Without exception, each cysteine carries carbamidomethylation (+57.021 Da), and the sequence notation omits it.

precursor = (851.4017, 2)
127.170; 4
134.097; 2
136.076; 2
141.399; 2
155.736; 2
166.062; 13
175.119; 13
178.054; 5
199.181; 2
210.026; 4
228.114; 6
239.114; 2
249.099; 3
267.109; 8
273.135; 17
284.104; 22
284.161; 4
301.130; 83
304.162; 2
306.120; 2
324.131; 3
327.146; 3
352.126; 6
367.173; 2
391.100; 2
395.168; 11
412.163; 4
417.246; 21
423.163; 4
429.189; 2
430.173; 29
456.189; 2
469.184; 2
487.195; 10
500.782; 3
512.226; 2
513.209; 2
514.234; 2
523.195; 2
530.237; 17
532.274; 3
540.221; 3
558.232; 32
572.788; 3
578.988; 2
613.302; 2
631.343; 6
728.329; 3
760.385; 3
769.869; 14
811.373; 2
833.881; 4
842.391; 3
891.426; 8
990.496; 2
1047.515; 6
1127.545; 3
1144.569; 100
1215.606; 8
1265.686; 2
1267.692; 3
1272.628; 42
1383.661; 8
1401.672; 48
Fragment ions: 136.076 Imm-Y, 175.119 y1, 239.114 int(HE-CO), 249.099 int(HE-H2O), 267.109 int(HE), 273.135 a2, 301.130 b2, 304.162 y2, 306.120 int(HEG-H2O), 324.131 int(HEG), 395.168 int(HEGA), 412.163 b3-H2O, 417.246 y3, 430.173 b3, 469.184 b4-H2O, 487.195 b4, 514.234 int(PGVME), 530.237 a5, 532.274 y4, 540.221 b5-H2O, 558.232 b5, 572.788 y10++, 613.302 int(PGVMEV), 631.343 y5, 760.385 y6, 769.869 y14++, 811.373 b8, 842.391 prec-H2O++, 891.426 y7, 990.496 y8, 1047.515 y9, 1127.545 y10-NH3, 1144.569 y10, 1215.606 y11, 1272.628 y12, 1383.661 y13-H2O, 1401.672 y13
Plausible peptides: {"YHEGAPGVMEVDLER": "firm"}
Modifications: none
Calculated mass: 1700.7828 Da
Share of listed intensity explained: 83%
Backbone bonds with an ion: 14 of 14
Measured neutral mass: 1700.789 Da
Residues whose order the peaks leave open: none

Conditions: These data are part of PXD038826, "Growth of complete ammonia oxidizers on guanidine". Sample species: Candidatus Nitrospira inopinata. Digestion of the proteins employed trypsin. Recorded with HCD fragmentation (instrument: Q Exactive HF).